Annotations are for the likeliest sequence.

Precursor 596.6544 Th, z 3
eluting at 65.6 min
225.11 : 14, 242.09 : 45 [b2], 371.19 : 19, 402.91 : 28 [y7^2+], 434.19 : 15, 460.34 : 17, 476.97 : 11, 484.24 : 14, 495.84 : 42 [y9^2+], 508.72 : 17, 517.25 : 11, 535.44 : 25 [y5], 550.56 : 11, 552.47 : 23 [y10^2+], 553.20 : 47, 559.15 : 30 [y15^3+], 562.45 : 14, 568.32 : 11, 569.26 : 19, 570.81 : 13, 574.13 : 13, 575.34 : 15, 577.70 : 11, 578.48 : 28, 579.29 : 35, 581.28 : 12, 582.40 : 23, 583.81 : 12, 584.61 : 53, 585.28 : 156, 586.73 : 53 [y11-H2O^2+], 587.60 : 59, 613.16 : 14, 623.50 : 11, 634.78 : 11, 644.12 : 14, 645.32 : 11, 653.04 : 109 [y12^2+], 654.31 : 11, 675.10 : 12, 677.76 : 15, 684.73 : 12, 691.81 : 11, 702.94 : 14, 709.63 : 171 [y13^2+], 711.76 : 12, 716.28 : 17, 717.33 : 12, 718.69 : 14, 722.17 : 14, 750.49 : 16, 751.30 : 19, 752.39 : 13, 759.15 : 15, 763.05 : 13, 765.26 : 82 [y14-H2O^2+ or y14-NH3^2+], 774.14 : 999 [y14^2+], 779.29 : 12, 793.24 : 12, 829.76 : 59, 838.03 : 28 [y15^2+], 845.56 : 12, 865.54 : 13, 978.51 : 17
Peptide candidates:
#1 LQELNSIADRLTAMGR (high, 99%)
Modified residues: none
Elemental formula: C74H130N24O25S
Precursor mass error: +3.0 ppm
Share of listed intensity explained: 61%
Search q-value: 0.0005
Observed mass: 1786.941 Da

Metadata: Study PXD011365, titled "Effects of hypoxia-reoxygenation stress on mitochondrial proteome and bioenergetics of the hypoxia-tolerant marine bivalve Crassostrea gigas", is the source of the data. This sample is of Magallana gigas origin. Conditions of this sample: material: gill mitochondria. The proteins were cleaved with trypsin. Fragmentation used: CID. Fragments were measured at unit resolution, so match them within 0.5 m/z.